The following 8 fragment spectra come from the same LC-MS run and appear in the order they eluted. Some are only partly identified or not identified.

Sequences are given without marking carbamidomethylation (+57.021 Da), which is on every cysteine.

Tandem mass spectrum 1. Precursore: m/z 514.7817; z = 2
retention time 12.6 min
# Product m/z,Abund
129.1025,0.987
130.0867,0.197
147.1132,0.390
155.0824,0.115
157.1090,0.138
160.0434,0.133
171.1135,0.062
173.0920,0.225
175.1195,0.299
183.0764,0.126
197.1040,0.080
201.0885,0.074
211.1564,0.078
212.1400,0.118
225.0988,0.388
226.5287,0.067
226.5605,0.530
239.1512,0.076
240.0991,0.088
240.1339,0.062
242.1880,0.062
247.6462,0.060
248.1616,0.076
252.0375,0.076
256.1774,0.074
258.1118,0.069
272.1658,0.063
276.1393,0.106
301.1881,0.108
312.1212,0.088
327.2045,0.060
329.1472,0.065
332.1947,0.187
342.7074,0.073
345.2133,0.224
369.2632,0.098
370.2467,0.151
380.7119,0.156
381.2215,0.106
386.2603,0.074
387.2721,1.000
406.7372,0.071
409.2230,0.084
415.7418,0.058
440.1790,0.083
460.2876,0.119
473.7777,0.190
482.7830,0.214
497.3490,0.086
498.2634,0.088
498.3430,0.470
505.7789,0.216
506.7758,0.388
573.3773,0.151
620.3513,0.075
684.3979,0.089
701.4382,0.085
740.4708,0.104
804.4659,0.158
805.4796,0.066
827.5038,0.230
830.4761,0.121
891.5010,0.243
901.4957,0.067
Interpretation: HSAIM(+15.99)KPTK
Match probability: 99%
Matched intensity: 35%; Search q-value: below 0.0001
Fragment matches:
  147.1132 y1
  248.1616 y2
  345.2133 y3
  620.3513 y5
  804.4659 y7
  891.5010 y8
  225.0988 b2
  409.2230 b4
  129.1025 y1-H2O
  130.0867 y1-NH3
  327.2045 y3-H2O
  740.4708 y7-CH4SO
  827.5038 y8-CH4SO
  197.1040 a2
  482.7830 precursor-CH4SO 2+
  505.7789 precursor-H2O 2+

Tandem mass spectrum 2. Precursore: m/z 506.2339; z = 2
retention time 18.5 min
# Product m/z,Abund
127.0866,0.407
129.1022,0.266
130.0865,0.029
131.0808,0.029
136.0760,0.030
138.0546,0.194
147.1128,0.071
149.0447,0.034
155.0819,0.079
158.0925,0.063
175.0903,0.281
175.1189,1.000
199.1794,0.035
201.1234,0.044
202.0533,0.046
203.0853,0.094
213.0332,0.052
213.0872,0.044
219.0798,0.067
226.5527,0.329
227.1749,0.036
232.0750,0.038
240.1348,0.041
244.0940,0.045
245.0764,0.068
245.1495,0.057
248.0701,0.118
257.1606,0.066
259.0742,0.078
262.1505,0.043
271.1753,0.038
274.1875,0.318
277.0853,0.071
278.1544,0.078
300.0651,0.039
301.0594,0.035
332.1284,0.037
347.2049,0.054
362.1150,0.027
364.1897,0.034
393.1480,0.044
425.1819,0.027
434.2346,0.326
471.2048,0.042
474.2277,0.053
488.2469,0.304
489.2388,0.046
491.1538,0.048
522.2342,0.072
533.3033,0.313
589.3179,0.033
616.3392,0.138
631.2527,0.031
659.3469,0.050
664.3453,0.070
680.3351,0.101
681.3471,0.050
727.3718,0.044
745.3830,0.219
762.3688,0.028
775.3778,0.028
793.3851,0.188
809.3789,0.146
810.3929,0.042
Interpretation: AM(+15.99)EMVSTAR
Match probability: 85%
Lower-ranked matches: AMEM(+15.99)VSTAR, 10%
These differ only in where the modification sits.
Matched intensity: 31%
Fragment matches for the first candidate:
  175.1189 y1
  347.2049 y3
  434.2346 y4
  533.3033 y5
  664.3453 y6
  793.3851 y7
  219.0798 b2
  158.0925 y1-NH3
  775.3778 y7-H2O
  155.0819 b2-CH4SO

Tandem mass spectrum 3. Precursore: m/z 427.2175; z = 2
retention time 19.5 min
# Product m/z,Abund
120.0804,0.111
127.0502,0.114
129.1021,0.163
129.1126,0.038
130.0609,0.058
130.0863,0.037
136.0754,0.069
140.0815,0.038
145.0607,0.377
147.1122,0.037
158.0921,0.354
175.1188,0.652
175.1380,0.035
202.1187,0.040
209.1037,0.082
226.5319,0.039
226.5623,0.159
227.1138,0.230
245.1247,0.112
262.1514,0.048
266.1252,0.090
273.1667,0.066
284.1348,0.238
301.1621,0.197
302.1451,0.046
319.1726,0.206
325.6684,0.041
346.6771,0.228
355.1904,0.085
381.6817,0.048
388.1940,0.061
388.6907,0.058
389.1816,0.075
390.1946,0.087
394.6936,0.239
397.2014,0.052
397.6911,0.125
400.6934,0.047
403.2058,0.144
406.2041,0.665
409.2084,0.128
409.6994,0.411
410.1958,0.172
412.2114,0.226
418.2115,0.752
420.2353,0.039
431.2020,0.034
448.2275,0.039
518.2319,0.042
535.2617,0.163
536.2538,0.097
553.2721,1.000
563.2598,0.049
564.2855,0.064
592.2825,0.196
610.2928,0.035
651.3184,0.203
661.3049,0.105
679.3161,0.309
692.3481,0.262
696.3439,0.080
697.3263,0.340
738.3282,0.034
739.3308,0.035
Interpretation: SRGFGSSR
Match probability: 50%
Lower-ranked matches: SRGGFSSR, 25%; other, 25%
These differ by one swap of neighbours.
Fragment matches for the first candidate:
  175.1188 y1
  262.1514 y2
  406.2041 y4
  553.2721 y5
  610.2928 y6
  301.1621 b3
  448.2275 b4
  592.2825 b6
  679.3161 b7
  158.0921 y1-NH3
  245.1247 y2-NH3
  388.1940 y4-H2O
  389.1816 y4-NH3
  535.2617 y5-H2O
  227.1138 b2-NH3
  284.1348 b3-NH3
  431.2020 b4-NH3
  661.3049 b7-H2O
  273.1667 a3
  420.2353 a4
  564.2855 a6
  651.3184 a7
  418.2115 precursor-H2O 2+
  127.0502 GS-H2O internal
  145.0607 GS internal
  120.0804 imm(F)
  129.1126 imm(R)

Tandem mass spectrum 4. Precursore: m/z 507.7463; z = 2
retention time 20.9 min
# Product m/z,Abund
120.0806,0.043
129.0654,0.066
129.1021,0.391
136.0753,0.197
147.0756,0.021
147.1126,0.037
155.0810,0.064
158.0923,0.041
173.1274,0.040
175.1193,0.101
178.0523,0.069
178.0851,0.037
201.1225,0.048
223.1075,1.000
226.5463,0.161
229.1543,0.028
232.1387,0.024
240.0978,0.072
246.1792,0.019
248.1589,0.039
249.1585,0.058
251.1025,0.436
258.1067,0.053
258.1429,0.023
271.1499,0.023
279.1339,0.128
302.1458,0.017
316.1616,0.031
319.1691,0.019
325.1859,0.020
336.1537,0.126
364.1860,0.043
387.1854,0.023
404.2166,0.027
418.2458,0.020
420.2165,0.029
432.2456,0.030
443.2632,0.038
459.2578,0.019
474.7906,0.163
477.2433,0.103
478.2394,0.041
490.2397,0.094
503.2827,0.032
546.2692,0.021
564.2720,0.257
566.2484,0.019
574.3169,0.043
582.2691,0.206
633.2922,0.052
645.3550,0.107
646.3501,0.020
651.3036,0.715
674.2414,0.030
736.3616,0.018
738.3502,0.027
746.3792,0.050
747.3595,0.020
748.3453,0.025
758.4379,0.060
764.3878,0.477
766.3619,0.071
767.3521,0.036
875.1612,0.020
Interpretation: SYLSSGSTGR
Match probability: 99%
Matched intensity: 58%; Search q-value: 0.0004
Fragment matches:
  175.1193 y1
  232.1387 y2
  420.2165 y4
  477.2433 y5
  564.2720 y6
  651.3036 y7
  764.3878 y8
  251.1025 b2
  364.1860 b3
  158.0923 y1-NH3
  316.1616 y3-NH3
  546.2692 y6-H2O
  633.2922 y7-H2O
  746.3792 y8-H2O
  747.3595 y8-NH3
  223.1075 a2
  173.1274 LS-CO internal
  201.1225 LS internal
  136.0753 imm(Y)

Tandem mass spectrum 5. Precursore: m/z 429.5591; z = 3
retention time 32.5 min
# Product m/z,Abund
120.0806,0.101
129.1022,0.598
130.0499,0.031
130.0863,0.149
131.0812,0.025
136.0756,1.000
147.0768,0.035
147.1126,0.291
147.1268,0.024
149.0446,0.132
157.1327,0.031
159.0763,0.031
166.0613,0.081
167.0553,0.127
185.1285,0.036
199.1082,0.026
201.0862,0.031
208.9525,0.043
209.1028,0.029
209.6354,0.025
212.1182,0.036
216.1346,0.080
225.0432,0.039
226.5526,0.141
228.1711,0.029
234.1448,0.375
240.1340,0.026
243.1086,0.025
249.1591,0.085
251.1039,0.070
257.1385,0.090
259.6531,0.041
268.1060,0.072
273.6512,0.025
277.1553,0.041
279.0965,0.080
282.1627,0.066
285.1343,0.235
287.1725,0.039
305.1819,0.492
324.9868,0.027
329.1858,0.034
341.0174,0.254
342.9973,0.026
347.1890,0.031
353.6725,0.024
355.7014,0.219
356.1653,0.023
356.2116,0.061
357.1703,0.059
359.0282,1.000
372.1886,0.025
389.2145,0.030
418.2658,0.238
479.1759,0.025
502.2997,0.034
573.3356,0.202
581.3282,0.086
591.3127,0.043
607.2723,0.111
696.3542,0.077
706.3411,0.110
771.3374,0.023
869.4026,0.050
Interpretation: VKEAYDYIASK
Match probability: 99%
Matched intensity: 55%; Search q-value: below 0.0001
Fragment matches:
  147.1126 y1
  234.1448 y2
  305.1819 y3
  418.2658 y4
  209.6354 y4 2+
  581.3282 y5
  696.3542 y6
  228.1711 b2
  591.3127 b5
  706.3411 b6
  353.6725 b6 2+
  869.4026 b7
  129.1022 y1-H2O
  130.0863 y1-NH3
  216.1346 y2-H2O
  287.1725 y3-H2O
  282.1627 y5-H2O 2+
  131.0812 AS-CO internal
  157.1327 IA-CO internal
  159.0763 AS internal
  185.1285 IA internal
  201.0862 EA internal
  249.1591 YI-CO internal
  251.1039 YD-CO internal
  277.1553 YI internal
  279.0965 YD internal
  479.1759 EAYD internal
  136.0756 imm(Y)

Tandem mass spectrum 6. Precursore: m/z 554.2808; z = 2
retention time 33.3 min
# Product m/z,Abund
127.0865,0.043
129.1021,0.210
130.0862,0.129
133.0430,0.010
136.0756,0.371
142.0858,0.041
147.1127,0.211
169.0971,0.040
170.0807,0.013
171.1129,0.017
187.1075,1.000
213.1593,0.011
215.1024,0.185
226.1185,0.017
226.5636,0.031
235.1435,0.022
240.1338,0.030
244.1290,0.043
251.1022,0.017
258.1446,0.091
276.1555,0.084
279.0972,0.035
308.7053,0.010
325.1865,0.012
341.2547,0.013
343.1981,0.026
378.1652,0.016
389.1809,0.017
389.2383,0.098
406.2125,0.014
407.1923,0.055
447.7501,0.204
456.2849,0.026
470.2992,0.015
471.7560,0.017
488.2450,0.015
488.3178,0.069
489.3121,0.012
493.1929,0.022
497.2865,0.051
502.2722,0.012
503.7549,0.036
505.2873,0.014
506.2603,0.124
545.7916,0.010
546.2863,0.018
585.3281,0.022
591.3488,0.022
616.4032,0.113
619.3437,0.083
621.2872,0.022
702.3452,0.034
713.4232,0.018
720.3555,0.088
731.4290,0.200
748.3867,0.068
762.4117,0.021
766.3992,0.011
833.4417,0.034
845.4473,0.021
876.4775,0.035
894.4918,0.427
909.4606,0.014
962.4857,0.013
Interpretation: TPM(+15.99)GSLVCVK
Match probability: 90%
Matched intensity: 16%; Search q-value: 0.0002
Fragment matches:
  147.1127 y1
  406.2125 y3
  505.2873 y4
  762.4117 y7
  909.4606 y8
  503.7549 y9 2+
  702.3452 b7
  129.1021 y1-H2O
  130.0862 y1-NH3
  389.1809 y3-NH3
  488.2450 y4-NH3
  471.7560 y9-CH4SO 2+
  171.1129 a2
  133.0430 imm(C(cam))

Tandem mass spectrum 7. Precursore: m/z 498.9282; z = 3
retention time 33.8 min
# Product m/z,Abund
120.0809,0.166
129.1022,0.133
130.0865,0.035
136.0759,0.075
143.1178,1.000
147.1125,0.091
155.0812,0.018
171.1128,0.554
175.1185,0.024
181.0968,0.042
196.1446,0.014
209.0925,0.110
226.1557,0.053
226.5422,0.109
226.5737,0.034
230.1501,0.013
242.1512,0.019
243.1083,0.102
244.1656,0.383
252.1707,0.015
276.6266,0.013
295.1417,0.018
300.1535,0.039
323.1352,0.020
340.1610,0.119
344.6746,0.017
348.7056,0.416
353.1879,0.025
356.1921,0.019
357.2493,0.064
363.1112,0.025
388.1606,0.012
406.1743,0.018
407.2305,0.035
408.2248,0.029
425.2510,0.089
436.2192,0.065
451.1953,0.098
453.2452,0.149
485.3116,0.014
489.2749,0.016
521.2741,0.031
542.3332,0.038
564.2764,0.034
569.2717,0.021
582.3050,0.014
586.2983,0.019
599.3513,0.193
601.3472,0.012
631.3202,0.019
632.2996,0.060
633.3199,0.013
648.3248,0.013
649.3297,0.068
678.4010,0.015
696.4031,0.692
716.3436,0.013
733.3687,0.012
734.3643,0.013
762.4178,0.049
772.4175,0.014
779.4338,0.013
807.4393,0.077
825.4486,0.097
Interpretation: TKNQNFLQNYPK
Match probability: 99%
Matched intensity: 22%; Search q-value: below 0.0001
Fragment matches:
  147.1125 y1
  244.1656 y2
  407.2305 y3
  521.2741 y4
  649.3297 y5
  762.4178 y6
  633.3199 y10 2+
  230.1501 b2
  586.2983 b5
  733.3687 b6
  129.1022 y1-H2O
  130.0865 y1-NH3
  226.1557 y2-H2O
  632.2996 y5-NH3
  569.2717 b5-NH3
  716.3436 b6-NH3
  120.0809 imm(F)
  136.0759 imm(Y)

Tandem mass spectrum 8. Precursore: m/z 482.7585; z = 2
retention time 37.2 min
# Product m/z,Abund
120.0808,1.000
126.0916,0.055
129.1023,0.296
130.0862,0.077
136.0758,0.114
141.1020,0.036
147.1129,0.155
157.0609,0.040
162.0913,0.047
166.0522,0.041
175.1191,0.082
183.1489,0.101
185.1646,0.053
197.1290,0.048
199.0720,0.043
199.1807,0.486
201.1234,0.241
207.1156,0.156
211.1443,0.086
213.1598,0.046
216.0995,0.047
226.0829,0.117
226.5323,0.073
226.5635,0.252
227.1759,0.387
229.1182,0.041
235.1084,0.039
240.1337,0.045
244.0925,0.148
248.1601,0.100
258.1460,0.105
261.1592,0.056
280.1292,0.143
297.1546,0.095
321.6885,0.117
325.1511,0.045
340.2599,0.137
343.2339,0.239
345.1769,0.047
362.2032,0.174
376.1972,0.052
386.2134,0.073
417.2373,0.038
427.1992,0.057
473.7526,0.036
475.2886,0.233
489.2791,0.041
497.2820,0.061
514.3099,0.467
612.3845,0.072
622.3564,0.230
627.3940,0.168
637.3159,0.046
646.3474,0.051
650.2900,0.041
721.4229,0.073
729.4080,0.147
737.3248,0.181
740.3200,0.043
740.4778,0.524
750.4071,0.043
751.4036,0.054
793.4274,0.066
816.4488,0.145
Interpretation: ENVFINTK
Match probability: 99%
Matched intensity: 32%; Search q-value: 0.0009
Fragment matches:
  147.1129 y1
  248.1601 y2
  362.2032 y3
  475.2886 y4
  622.3564 y5
  721.4229 y6
  244.0925 b2
  129.1023 y1-H2O
  130.0862 y1-NH3
  345.1769 y3-NH3
  226.0829 b2-H2O
  325.1511 b3-H2O
  216.0995 a2
  473.7526 precursor-H2O 2+
  120.0808 imm(F)

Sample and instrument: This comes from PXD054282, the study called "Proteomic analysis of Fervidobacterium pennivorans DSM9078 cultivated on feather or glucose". Derived from Fervidobacterium pennivorans DSM 9078. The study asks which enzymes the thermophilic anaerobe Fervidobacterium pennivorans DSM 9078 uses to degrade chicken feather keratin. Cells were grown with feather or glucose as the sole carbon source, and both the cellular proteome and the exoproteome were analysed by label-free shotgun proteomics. The sample: strain: DSM 9078; genome: CP003260. Digestion of the proteins employed trypsin. Tandem mass spectra were obtained on Orbitrap Exploris 480.